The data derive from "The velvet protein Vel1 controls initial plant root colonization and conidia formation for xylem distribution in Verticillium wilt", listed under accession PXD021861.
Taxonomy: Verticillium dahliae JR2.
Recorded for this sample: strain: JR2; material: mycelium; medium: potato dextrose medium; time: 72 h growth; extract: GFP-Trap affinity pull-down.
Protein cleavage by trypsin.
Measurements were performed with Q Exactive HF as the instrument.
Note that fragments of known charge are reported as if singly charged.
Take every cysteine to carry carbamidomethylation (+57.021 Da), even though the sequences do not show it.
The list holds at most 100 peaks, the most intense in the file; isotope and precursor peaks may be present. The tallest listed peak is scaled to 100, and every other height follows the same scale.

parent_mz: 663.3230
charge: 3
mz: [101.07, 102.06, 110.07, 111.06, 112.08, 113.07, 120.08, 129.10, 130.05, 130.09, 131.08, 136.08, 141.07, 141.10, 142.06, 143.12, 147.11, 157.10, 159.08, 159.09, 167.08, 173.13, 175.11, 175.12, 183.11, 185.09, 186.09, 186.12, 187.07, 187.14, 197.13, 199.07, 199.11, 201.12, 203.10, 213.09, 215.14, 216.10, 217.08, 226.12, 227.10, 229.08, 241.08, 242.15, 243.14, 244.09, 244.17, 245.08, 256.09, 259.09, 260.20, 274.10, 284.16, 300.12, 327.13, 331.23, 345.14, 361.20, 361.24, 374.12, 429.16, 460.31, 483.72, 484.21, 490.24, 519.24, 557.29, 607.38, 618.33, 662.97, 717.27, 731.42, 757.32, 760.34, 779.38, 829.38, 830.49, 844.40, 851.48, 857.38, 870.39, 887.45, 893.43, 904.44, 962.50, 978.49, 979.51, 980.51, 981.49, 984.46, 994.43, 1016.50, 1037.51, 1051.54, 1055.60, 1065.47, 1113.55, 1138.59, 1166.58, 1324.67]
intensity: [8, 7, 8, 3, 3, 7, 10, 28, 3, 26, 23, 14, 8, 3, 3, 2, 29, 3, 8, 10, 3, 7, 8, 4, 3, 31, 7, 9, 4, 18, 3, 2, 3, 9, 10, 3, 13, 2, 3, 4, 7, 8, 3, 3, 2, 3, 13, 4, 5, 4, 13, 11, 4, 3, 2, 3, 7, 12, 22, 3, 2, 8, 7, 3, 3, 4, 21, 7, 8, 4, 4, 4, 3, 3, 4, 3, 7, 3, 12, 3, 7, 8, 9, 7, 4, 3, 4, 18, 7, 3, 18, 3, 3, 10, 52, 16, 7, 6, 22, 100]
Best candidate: TTVEDEEEPQVIKEWR - 0.99
Elemental formula: C86H134N22O32; Theoretical neutral mass: 1986.9535 Da; Precursor mass error: -3.2 ppm; Intensity explained: 20%; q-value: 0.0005; Neutral mass: 1986.947 Da; Order taken from the database: V3-E4, D5-E8, P9-Q10
Peak assignments: imm(Q) (101.07); imm(E) (102.06); imm(W) (159.09); a2+ (175.11); y1+ (175.12); b2-H2O+ (185.09); b2+ (203.10); b3-H2O+ (284.16); y2+ (361.20); y3+ (490.24); y4+ (618.33); y5+ (731.42); y12++ (779.38); y6+ (830.49); y14++ (893.43); y8+ (1055.60)